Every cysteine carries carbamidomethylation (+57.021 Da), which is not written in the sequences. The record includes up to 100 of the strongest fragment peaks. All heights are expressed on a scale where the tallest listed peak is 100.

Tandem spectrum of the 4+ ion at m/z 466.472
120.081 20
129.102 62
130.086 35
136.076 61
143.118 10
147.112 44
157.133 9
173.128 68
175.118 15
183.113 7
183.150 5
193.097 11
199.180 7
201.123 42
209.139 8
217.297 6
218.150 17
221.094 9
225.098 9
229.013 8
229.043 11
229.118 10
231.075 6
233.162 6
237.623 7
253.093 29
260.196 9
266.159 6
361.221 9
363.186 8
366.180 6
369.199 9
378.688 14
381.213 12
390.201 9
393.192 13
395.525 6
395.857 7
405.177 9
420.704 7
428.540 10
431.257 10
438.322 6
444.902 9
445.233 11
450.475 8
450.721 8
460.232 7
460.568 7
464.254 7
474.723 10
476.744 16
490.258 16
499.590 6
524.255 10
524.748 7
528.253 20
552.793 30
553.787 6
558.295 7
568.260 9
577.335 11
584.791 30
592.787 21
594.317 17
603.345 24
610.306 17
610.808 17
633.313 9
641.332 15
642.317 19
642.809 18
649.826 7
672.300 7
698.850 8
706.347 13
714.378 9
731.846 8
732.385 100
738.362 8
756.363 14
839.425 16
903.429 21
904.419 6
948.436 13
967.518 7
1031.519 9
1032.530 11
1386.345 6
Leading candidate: M[+15.9949]GYTPLHVGCHYGNIK
Confidence in the match: 90%
Calculated mass: 1861.8604 Da
Protein: Ankyrin-3 (ANK3, Q12955)
Species: Homo sapiens
Order not fixed by the main ion series: M1-L6, G9-H11, G13-N14
Fragment ions: 129.102: y1-H2O, 130.086: y1-NH3, 136.076: imm Y, 147.112: y1, 260.196: y2, 395.525: y10+++, 395.857: y10+++ M+1, 405.177: b4-CH4SO, 431.257: y4, 450.475: p-CH4SO++++, 450.721: p-CH4SO++++ M+1, 474.723: y8++, 524.255: y9++, 592.787: y10++, 594.317: y5, 948.436: y8
Looks chimeric with: LDHKFDLM[+15.9949]YAK (3+), giving 218.150: y2, 229.118: b2, 381.213: y3, 641.332: y5, 756.363: b6, 903.429: y7, 1031.519: y8

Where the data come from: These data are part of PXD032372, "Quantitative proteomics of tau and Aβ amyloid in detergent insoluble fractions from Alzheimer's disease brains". The sample under study is from Homo sapiens. Experimental condition: material: frontal cortex; clinical group: Alzheimer's disease. Digest: trypsin. Instrument used: Orbitrap Eclipse. Fragmentation used: HCD.